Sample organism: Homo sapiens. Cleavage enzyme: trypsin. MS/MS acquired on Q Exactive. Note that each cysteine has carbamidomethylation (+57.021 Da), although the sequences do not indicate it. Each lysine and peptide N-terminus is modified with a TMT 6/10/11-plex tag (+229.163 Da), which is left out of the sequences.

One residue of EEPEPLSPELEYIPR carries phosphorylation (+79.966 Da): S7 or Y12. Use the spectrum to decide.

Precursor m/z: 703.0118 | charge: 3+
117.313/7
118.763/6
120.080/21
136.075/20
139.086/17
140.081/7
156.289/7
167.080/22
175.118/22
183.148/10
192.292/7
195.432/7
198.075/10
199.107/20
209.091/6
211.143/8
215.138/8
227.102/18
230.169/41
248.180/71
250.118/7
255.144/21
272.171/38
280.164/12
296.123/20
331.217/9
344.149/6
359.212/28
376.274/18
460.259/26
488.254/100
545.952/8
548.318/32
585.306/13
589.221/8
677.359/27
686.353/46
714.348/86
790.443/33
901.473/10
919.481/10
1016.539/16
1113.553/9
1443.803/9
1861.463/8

Modification at S7 explains y4+ at 548.318, y5+ at 677.359 and y6+ at 790.443; modification at Y12 does not. Modified at S7: EEPEPLS[Phospho]PELEYIPR.

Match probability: 99%
Ions assigned: imm. Y 136.075, y1+ 175.118, int PL-CO 183.148, int EP-CO 199.107, int EP-H2O 209.091, int PL 211.143, int EP 227.102, cleaved tag 230.169, y2-NH3+ 255.144, y2+ 272.171, a1+ 331.217, b1+ 359.212, a2+ 460.259, b2+ 488.254, y4+ 548.318, b3+ 585.306, y5+ 677.359, a4+ 686.353, b4+ 714.348, y6+ 790.443, y7-H2O+ 901.473, y7+ 919.481, y8+ 1016.539